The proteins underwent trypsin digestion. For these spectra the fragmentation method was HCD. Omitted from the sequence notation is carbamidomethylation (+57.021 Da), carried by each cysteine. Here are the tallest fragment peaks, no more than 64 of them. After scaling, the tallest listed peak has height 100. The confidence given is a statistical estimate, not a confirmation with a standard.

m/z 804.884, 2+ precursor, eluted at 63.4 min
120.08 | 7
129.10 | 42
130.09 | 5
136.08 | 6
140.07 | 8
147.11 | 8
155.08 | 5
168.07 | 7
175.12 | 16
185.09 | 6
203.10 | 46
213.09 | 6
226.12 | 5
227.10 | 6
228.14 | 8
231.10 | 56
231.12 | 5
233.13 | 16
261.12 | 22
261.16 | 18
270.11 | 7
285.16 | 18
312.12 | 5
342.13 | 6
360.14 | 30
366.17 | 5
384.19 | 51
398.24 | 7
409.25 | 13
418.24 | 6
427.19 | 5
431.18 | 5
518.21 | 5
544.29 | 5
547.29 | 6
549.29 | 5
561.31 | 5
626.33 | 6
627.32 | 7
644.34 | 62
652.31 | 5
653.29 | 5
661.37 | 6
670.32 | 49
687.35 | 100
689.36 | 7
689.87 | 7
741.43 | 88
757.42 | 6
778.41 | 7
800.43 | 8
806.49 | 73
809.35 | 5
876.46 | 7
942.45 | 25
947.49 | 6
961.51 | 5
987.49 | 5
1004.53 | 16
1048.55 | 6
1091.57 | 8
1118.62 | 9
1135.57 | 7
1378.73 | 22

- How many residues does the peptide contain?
  The peptide has 15 residues.

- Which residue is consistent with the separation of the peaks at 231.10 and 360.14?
  Here the gap is 129.04, a match for glutamate (E) with its residue mass of 129.04.

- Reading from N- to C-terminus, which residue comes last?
  The residue is lysine (K).

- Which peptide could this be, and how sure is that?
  {"TEEASSGFLPGDRN[Deamidated]K": "very likely, 95%"}

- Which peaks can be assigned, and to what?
  687.35  y6
231.10  b2
670.32  y6-NH3
203.10  a2
129.10  y1-H2O
360.14  b3
1004.53  y9
147.11  y1
800.43  y7
1091.57  y10
270.11  internal PGD
120.08  imm F
947.49  y8
213.09  b2-H2O
418.24  y3
342.13  b3-H2O
809.35  b8
431.18  b4
130.09  y1-NH3
518.21  b5
987.49  y9-NH3

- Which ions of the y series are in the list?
  y1, y3, y6, y7, y8, y9 and y10.

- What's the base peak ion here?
  That peak, m/z 687.35, is y6: the last 6 residues (PGDRNK), charge 1+.